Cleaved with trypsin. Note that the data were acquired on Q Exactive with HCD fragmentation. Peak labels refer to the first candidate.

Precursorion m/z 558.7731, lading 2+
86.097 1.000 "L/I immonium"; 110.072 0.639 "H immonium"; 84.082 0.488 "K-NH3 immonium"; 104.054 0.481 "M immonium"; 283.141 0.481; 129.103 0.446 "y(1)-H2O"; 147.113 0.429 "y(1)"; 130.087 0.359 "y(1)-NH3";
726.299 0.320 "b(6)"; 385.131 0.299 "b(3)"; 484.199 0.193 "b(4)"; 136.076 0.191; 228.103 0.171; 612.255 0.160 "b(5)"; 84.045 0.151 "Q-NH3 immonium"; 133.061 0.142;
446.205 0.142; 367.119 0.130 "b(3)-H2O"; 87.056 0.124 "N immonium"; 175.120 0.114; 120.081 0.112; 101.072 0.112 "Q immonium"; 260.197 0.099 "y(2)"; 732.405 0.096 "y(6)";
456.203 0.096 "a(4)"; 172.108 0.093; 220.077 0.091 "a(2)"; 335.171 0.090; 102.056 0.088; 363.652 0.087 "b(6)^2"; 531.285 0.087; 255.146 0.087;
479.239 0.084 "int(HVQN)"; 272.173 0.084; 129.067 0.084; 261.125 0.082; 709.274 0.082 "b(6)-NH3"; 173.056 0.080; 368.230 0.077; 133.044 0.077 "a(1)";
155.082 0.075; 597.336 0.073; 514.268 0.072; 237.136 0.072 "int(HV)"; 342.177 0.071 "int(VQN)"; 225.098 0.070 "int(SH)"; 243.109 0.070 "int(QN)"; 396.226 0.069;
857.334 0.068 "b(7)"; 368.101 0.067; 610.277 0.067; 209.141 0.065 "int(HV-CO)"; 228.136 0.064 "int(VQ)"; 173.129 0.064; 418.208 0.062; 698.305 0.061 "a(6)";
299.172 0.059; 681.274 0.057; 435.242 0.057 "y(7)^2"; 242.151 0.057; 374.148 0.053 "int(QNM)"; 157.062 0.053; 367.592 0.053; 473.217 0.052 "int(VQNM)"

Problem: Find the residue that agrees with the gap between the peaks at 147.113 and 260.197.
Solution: The separation is 113.084, consistent with leucine or isoleucine (L/I) at residue mass 113.084.

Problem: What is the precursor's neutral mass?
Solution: The expression (m/z − 1.00728) × 2 evaluates to 1115.532 Da.

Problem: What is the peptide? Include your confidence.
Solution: C[+57.0215]SHVQNMIK, confident, 99%

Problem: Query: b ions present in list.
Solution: b3, b4, b5, b6 and b7.